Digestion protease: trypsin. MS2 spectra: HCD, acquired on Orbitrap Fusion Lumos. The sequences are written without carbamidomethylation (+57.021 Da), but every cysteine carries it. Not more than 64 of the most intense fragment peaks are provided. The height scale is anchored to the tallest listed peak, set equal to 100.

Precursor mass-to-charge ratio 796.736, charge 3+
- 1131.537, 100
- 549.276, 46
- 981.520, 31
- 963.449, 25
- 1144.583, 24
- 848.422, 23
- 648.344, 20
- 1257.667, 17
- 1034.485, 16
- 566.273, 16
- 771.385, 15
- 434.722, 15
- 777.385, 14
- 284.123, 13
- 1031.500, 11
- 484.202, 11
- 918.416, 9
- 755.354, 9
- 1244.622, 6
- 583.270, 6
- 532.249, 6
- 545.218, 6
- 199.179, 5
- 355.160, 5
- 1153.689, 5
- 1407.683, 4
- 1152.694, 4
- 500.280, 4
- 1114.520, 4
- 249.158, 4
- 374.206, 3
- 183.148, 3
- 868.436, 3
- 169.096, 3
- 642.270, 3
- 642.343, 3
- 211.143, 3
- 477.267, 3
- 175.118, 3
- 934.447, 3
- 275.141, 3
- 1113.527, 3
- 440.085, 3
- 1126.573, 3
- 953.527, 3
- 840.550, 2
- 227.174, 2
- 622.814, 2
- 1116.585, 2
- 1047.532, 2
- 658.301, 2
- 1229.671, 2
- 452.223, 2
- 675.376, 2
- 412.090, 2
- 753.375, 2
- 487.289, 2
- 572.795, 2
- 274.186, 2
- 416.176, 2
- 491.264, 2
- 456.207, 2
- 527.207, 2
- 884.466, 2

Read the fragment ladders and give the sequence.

For the precursor at m/z 796.736 in charge state 3+, the neutral mass is 2387.186 Da.

y ions read from the C-terminal end; the starting point is water plus a proton (19.018):
y1 175.118: +156.100 = R
y3 452.223: +277.105 = a mass that would fit N + Y
y4 549.276: +97.053 = P
y5 648.344: +99.068 = V
y6 777.385: +129.041 = E
y7 848.422: +71.037 = A
y8 963.449: +115.027 = D
y9 1034.485: +71.036 = A
y10 1131.537: +97.052 = P
y11 1244.622: +113.085 = L/I
y12 1407.683: +163.061 = Y
Remaining mass between the last y ion and MH+: 980.51 = a gap that this step does not resolve

b ladder (N-terminus first), start = proton (1.007):
b2 227.174: +226.167 = maybe L/I + L/I
b 642.343: +415.169 = a gap that this step does not resolve
b 771.385: +129.042 = E
b 868.436: +97.051 = P
b 981.520: +113.084 = L/I
b 1144.583: +163.063 = Y
b 1257.667: +113.084 = L/I

That gives [226.167 Da][415.169 Da]EPLYLPADAEVP[277.105 Da]R; these steps do not settle the rest. Any L could be I.

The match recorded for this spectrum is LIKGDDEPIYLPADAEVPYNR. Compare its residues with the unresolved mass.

226.167: LI, 226.168 by calculation
415.169: KGDD, 415.170 by calculation
277.105: YN, 277.106 by calculation
Calculated mass 2387.201 Da; observed 2387.186 Da.

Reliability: high
Interpreted peaks: 169.096 int. PA, 175.118 y1, 183.148 int. PI-CO, 199.179 a2, 211.143 int. PI, 227.174 b2, 275.141 y4++, 284.123 int. PAD, 355.160 int. PADA, 374.206 int. PIY, 416.176 int. KGDD, 434.722 b8++, 452.223 y3, 484.202 int. PADAE, 487.289 int. PIYL, 491.264 b9++, 532.249 y4-NH3, 549.276 y4, 566.273 y10++, 572.795 b10++, 583.270 int. PADAEV, 622.814 y11++, 642.343 b6, 648.344 y5, 753.375 b7-H2O, 771.385 b7, 777.385 y6, 848.422 y7, 868.436 b8, 953.527 a9, 963.449 y8, 981.520 b9, 1034.485 y9, 1113.527 y10-H2O, 1114.520 y10-NH3, 1116.585 a10, 1126.573 b10-H2O, 1131.537 y10, 1144.583 b10, 1229.671 a11, 1244.622 y11, 1257.667 b11, 1407.683 y12